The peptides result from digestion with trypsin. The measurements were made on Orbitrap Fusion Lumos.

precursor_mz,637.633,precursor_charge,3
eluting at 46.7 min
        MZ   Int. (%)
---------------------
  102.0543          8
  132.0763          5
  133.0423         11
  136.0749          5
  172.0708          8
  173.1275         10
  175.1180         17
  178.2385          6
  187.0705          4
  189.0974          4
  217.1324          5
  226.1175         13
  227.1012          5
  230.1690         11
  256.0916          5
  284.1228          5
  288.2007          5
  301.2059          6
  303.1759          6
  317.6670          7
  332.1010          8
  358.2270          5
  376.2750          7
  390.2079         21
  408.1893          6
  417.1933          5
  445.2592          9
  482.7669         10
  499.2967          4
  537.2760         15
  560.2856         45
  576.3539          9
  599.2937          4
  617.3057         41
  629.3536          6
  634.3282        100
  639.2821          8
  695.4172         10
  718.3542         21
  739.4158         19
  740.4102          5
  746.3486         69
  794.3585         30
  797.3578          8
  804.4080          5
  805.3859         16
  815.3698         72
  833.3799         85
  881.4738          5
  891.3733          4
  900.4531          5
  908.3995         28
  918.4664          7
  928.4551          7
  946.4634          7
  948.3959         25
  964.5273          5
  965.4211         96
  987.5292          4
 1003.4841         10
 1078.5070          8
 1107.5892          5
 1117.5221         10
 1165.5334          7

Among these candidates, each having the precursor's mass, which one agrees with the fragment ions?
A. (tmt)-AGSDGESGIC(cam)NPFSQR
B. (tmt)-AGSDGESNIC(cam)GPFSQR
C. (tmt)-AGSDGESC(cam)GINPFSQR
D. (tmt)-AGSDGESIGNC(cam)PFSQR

Final answer: D, (tmt)-AGSDGESIGNC(cam)PFSQR.

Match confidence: secure
Peak annotations:
mz,ion
102.0543,imm E
133.0423,imm C(cam)
172.0708,internal-GN
175.1180,y1
187.0705,internal-GE
230.1690,cleaved tag
301.2059,b1
303.1759,y2
317.6670,y5++
332.1010,internal-GNC(cam)
358.2270,b2
390.2079,y3
445.2592,b3
537.2760,y4
560.2856,b4
599.2937,b5-H2O
617.3057,b5
634.3282,y5
639.2821,y11-NH3++
718.3542,a6
746.3486,b6
794.3585,y6
805.3859,a7
815.3698,b7-H2O
833.3799,b7
891.3733,y7-NH3
908.3995,y7
918.4664,a8
928.4551,b8-H2O
946.4634,b8
948.3959,y8-NH3
965.4211,y8
1003.4841,b9
1078.5070,y9
1117.5221,b10
1165.5334,y10